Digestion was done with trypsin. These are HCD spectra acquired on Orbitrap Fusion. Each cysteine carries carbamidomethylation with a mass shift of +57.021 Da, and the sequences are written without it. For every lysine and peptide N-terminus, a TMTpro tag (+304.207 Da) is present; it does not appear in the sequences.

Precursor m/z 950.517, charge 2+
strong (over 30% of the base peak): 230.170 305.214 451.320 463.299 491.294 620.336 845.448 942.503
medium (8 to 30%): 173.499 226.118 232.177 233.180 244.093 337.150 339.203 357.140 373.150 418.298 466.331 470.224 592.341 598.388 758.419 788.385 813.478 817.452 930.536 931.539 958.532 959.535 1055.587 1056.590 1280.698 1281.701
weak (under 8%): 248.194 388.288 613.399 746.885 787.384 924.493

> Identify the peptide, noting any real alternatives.
WEPQLPSCFK [very strong]

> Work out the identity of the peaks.
y1+ (451.320) | y2+ (598.388) | y3+ (758.419) | y5+ (942.503) | y8+ (1280.698) | b1+ (491.294) | b2+ (620.336) | b4+ (845.448) | b5+ (958.532) | b6+ (1055.587) | y5-H2O+ (924.493) | a1+ (463.299) | a2+ (592.341) | a4+ (817.452) | a5+ (930.536) | internal PQ (226.118) | internal PQL (339.203) | whole tag (305.214) | a5+ iso1 (931.539) | y8+ iso1 (1281.701)